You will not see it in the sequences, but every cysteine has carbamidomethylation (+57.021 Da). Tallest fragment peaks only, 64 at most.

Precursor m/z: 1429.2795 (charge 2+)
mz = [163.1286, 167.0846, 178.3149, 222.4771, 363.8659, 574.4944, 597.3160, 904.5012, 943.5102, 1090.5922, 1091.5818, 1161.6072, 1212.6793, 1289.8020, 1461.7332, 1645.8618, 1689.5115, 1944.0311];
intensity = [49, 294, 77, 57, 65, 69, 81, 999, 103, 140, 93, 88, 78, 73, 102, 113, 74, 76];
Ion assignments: 597.3160 (y5) | 904.5012 (y8) | 1090.5922 (y9) | 1161.6072 (y10) | 1461.7332 (y12) | 1645.8618 (y14) | 1944.0311 (y17) | 1212.6793 (b12)
Leading candidate: AVVPLGLYTGQLALNWAWPPIFFGAR
ID confidence: 90%
PTMs: none
Elemental formula: C141H205N33O31
Precursor mass error: -1.2 ppm
Intensity explained: 64%
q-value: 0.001
Stretches of unproven order: A1-T9, G10-L12, A13-L14, N15-W16, P19-I21, F22-R26

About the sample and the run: Organism: Homo sapiens. Cleaved with trypsin. Peptides were fragmented with HCD and the spectra were recorded on Orbitrap Fusion Lumos.